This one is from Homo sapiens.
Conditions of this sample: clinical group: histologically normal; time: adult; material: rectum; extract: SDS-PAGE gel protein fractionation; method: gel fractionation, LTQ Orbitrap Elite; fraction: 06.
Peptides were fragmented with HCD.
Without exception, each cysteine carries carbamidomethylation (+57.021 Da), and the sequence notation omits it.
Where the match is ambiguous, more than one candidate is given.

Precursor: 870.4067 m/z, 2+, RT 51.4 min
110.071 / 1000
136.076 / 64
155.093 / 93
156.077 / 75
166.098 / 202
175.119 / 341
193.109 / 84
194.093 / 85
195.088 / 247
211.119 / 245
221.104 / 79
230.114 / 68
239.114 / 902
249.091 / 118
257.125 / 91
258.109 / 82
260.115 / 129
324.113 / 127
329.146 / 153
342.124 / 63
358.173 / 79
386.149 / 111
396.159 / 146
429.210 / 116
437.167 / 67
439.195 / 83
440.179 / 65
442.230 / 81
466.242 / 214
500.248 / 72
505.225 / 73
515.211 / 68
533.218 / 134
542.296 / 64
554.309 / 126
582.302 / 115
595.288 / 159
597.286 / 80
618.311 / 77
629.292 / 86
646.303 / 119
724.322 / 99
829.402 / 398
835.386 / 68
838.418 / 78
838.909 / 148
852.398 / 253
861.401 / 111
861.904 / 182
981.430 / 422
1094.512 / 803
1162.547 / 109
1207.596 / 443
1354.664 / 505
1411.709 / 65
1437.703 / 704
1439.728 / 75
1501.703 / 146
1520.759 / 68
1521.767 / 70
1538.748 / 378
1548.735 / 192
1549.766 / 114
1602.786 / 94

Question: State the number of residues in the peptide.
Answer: 13 amino acid residues.

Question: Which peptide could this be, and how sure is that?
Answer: HTM(ox)FILEQEEYQR
Estimated confidence: 0.99

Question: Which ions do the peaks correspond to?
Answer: Imm-H at 110.071, Imm-Y at 136.076, y1 at 175.119, a2 at 211.119, b2-H2O at 221.104, int(EQ-CO) at 230.114, b2 at 239.114, int(TM(ox)) at 249.091, int(EQ) at 258.109, b3 at 386.149, int(TM(ox)F) at 396.159, y3 at 466.242, a4 at 505.225, b4-H2O at 515.211, b4 at 533.218, b5-CH4SO at 582.302, y4 at 595.288, a5 at 618.311, b5 at 646.303, y5 at 724.322, parent-H2O(2+) at 861.401, parent-H2O(2+)+i at 861.904, y7 at 981.430, y8 at 1094.512, y9 at 1207.596, y10 at 1354.664, y11-CH4SO at 1437.703, y11 at 1501.703, y12-CH4SO at 1538.748

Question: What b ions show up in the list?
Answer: b2, b3, b4 and b5.

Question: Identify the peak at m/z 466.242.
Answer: The m/z 466.242 peak is y3, meaning the last 3 residues (YQR), charge 1+.

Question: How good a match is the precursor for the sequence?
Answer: Taking 870.4065 as the calculated m/z, the error equals +0.2 ppm.